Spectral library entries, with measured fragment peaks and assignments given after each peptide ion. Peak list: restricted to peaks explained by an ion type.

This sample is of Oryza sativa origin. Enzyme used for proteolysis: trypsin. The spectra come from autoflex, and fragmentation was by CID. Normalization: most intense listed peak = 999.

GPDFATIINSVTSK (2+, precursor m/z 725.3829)
270.108 781 b(3)
335.199 155 y(3)
389.184 246 a(4)
417.177 226 b(4)
460.219 409 a(5)
488.212 388 b(5)
521.293 194 y(5)
561.265 106 a(6)
571.245 135 b(6)-H2O
589.260 187 b(6)
635.336 616 y(6)
674.355 183 a(7)
684.339 402 b(7)-H2O
702.342 361 b(7)
748.416 910 y(7)
797.428 153 b(8)-H2O
815.427 106 b(8)
861.507 927 y(8)
962.551 999 y(9)
1180.661 231 y(11)
1392.743 181 y(13)
Match confidence: 99%

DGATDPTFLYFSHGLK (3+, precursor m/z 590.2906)
317.214 61 y(3)
442.160 74 b(5)-H2O
454.282 61 y(4)
541.308 208 y(5)
688.374 431 y(6)
754.381 159 y(13)-H2O++
798.897 156 y(14)++
851.438 687 y(7)
964.527 319 y(8)
1309.691 999 y(11)
1424.710 284 y(12)
1525.772 484 y(13)
Match confidence: 99%

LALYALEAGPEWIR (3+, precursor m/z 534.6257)
298.213 64 b(3)
348.189 86 int ALY
419.229 232 int ALYA
461.273 142 b(4)
474.283 251 y(3)
526.777 66 y(9)-H2O++
532.306 442 b(5)
585.313 83 y(4)-H2O
603.325 431 y(4)
617.406 142 a(6)
645.391 116 b(6)
700.377 677 y(5)
757.396 999 y(6)
774.440 249 b(7)
828.438 493 y(7)
939.466 97 y(8)-H2O
957.481 345 y(8)
1070.550 138 y(9)
1141.587 68 y(10)
Match confidence: 99%